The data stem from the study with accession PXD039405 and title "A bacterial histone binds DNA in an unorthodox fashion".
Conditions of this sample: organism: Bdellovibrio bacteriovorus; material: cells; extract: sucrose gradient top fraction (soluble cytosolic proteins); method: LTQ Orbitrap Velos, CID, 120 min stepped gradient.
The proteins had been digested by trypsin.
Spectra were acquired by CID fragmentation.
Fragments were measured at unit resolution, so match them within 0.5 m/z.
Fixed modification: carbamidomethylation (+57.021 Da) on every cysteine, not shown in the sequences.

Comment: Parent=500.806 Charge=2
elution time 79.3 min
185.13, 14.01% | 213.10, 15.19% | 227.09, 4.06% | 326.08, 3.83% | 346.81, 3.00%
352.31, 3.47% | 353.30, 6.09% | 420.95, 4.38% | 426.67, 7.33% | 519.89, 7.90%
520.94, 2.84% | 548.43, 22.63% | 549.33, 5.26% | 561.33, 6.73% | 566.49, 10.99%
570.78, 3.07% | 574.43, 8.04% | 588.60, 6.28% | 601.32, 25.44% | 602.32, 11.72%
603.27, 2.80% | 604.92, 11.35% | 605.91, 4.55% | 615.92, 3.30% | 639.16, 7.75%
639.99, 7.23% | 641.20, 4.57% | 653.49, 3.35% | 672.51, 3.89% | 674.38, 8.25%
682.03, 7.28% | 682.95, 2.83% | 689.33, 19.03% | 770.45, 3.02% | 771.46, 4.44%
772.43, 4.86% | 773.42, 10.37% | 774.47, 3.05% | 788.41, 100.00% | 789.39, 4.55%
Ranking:
- VIVDTLVNK (confidence 0.99)
Modified residues: none | Chemical formula: C45H81N11O14 | Calculated mass: 999.5964 Da | Intensity explained: 43% | Backbone bonds with an ion: 3 of 8 | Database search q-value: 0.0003 | Organism: Bdellovibrio bacteriovorus | Order taken from the database: V1-I2, T5-K9
Matched peaks: 185.13 a2; 213.10 b2; 574.43 y5; 689.33 y6; 770.45 y7-H2O; 771.46 y7-NH3; 788.41 y7; 789.39 y7 13C